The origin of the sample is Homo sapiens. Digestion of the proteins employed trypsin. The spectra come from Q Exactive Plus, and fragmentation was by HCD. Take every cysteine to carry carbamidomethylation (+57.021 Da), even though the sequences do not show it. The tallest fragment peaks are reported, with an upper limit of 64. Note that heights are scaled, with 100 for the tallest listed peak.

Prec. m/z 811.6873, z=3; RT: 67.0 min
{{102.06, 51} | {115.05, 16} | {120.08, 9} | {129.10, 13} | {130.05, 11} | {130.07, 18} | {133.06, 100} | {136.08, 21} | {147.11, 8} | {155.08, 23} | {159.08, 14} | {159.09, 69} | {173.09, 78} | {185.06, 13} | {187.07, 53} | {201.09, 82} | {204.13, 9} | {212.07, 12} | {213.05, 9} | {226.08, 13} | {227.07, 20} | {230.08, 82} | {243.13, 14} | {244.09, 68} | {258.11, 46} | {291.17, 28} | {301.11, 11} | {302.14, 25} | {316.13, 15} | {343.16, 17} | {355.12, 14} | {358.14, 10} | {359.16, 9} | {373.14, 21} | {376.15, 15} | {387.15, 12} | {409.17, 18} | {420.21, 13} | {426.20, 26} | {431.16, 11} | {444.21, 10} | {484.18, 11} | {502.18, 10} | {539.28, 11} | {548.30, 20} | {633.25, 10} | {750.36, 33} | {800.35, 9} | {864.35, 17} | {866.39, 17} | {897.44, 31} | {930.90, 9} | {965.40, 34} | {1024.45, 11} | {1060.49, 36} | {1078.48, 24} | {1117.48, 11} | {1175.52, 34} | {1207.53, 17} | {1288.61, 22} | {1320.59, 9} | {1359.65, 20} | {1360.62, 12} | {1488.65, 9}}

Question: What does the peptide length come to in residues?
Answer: 21 amino acid residues.

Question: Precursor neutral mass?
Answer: Subtract 1.00728 from the m/z and multiply the result by 3: 2432.040 Da.

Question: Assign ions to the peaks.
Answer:
mz,ion
147.11,y1
204.13,y2
291.17,y3
420.21,y4
548.30,y5
750.36,y7
897.44,y8
1060.49,y9
1175.52,y10
1288.61,y11
1359.65,y12
866.39,y15²⁺
930.90,y16²⁺
201.09,b2
258.11,b3
387.15,b4
129.10,y1-H2O
800.35,y14-NH3²⁺
173.09,a2
359.16,a4
355.12,internal-EDQ-H2O
373.14,internal-EDQ
431.16,internal-WED
102.06,immonium E
120.08,immonium F
136.08,immonium Y
159.09,immonium W

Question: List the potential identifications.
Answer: AEGEWEDQEALDYFSDKESGK (prob. 99%)

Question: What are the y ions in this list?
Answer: y1, y2, y3, y4, y5, y7, y8, y9, y10, y11, y12, y15 and y16.

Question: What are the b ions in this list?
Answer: b2, b3 and b4.